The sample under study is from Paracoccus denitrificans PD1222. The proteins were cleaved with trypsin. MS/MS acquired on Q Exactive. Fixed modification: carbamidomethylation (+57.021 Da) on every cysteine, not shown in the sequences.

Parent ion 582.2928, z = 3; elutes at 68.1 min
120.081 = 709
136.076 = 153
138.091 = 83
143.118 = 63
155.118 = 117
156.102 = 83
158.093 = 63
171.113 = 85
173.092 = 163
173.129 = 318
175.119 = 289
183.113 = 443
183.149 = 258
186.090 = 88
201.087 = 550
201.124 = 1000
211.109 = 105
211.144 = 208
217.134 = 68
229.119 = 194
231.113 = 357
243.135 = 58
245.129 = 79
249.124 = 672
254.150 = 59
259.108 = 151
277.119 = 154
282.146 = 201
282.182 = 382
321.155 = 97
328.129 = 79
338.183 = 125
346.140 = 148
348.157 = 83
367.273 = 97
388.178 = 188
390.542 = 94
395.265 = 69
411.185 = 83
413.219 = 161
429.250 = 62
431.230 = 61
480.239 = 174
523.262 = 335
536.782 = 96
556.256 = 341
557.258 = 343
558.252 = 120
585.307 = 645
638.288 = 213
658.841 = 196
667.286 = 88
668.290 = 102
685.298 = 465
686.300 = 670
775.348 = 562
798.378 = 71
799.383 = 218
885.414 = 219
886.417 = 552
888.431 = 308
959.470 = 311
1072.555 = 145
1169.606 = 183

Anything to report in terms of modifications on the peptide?
None.

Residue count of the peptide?
It has 15 residues.

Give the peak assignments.
175.119 y1, 338.183 y2, 523.262 y4, 638.288 y5, 775.348 y6, 388.178 y6++, 888.431 y7, 959.470 y8, 480.239 y8++, 1072.555 y9, 536.782 y9++, 1169.606 y10, 585.307 y10++, 658.841 y11++, 229.119 b2, 158.093 y1-NH3, 321.155 y2-NH3, 211.109 b2-H2O, 282.146 b3-H2O, 411.185 b4-H2O, 558.252 b5-H2O, 201.124 a2, 143.118 internal VA-CO, 171.113 internal VA, 173.092 internal AE-CO, 183.149 internal PL-CO, 201.087 internal AE, 211.144 internal PL, 217.134 internal FP-CO, 245.129 internal FP, 249.124 internal EF-CO, 259.108 internal EF-H2O, 277.119 internal EF, 282.182 internal PLA, 348.157 internal AEF, 395.265 internal PLAI, 429.250 internal FPLA, 120.081 imm. F, 136.076 imm. Y

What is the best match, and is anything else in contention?
  EVAEFPLAIHDGQYR (prob. 99%)

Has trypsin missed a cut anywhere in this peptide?
There are none.

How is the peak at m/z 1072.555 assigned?
At m/z 1072.555 the ion is y9, which denotes the last 9 residues (LAIHDGQYR), charge 1+.

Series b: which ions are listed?
b2.